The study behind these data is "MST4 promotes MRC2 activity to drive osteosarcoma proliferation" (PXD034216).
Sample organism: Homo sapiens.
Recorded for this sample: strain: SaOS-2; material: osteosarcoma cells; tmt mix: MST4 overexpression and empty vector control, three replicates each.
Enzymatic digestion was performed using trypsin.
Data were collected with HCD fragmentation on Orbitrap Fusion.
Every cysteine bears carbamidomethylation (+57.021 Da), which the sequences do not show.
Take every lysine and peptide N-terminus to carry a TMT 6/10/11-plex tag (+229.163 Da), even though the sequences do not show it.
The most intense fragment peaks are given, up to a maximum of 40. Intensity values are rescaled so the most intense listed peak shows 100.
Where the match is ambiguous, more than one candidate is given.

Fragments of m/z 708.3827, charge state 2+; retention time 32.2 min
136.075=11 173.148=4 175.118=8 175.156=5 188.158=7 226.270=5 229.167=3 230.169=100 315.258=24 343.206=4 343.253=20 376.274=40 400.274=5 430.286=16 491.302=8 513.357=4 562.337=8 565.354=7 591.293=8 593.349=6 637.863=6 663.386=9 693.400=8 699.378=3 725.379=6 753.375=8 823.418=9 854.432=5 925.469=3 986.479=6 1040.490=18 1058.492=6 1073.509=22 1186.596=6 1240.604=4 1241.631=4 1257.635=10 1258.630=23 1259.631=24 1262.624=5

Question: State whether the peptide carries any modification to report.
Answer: None.

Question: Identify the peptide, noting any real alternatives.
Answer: ISYCTADK (prob. 0.99)

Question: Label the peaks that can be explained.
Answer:
  230.169 cleaved tag
  376.274 y1
  315.258 a1
  1073.509 y7
  343.253 b1
  1040.490 b7
  430.286 b2
  136.075 imm. Y
  663.386 y4
  823.418 y5
  491.302 y2
  562.337 y3
  753.375 b4
  565.354 a3
  986.479 y6
  593.349 b3
  725.379 a4
  854.432 b5
  925.469 b6
  699.378 p-H2O(2+)

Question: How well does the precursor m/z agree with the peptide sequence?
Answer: Using the theoretical m/z of 708.3839, one obtains an error of -1.7 ppm.